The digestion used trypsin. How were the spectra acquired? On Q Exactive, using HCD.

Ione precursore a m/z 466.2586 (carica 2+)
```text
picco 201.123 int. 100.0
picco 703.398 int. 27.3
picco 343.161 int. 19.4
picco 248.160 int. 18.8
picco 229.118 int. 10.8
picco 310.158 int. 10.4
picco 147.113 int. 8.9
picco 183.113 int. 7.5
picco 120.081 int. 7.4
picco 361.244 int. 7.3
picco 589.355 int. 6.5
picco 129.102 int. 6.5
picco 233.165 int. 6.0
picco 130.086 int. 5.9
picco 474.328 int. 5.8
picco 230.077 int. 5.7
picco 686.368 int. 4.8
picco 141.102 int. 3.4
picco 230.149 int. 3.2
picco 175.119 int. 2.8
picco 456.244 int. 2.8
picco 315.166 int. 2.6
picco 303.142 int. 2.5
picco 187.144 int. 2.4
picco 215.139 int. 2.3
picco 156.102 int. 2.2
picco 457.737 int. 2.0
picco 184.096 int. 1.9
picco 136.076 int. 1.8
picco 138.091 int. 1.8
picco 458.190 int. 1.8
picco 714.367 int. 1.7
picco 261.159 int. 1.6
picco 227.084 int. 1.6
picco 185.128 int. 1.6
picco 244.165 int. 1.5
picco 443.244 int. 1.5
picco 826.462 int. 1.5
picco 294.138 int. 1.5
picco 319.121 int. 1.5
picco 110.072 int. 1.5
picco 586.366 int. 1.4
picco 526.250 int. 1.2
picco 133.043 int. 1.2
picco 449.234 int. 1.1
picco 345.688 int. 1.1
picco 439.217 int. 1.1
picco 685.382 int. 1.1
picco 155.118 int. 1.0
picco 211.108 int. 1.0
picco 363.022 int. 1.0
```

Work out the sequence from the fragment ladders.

From precursor m/z 466.2586 and charge 2+, the neutral mass comes to 930.503 Da.

For the y series, read from the C-terminus and start from water plus a proton (19.018):
y1 147.113: +128.095 = K
y2 248.160: +101.047 = T
y3 361.244: +113.084 = L/I
y4 474.328: +113.084 = L/I
y5 589.355: +115.027 = D
y6 703.398: +114.043 = N
Between the last y ion and the whole peptide (MH+): 228.11 = a gap that could be D + L/I, or E + V, or M + P

Reading the b ions from the N-terminus, with a proton (1.007) as the start:
b2 229.118: +228.111 = a gap that could be D + L/I, or E + V, or M + P
b3 343.161: +114.043 = N
b4 458.190: +115.029 = D

These singly charged ions give only part of the sequence: <gap 228.111>NDLLTK. Leu and Ile weigh the same, so both are written L.

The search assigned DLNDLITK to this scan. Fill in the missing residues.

228.111 Da is DL, whose residues add up to 228.111.
Total: 930.502 Da calculated, 930.503 Da from the precursor.

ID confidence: confident
Peaks accounted for: 129.10 [y1-H2O], 130.09 [y1-NH3], 147.11 [y1], 187.14 [int. IT-CO], 201.12 [a2], 211.11 [b2-H2O], 215.14 [int. IT], 229.12 [b2], 230.08 [int. ND], 230.15 [y2-H2O], 248.16 [y2], 315.17 [a3], 343.16 [b3], 361.24 [y3], 456.24 [int. LNDL], 458.19 [b4], 474.33 [y4], 589.36 [y5], 685.38 [y6-H2O], 686.37 [y6-NH3], 703.40 [y6]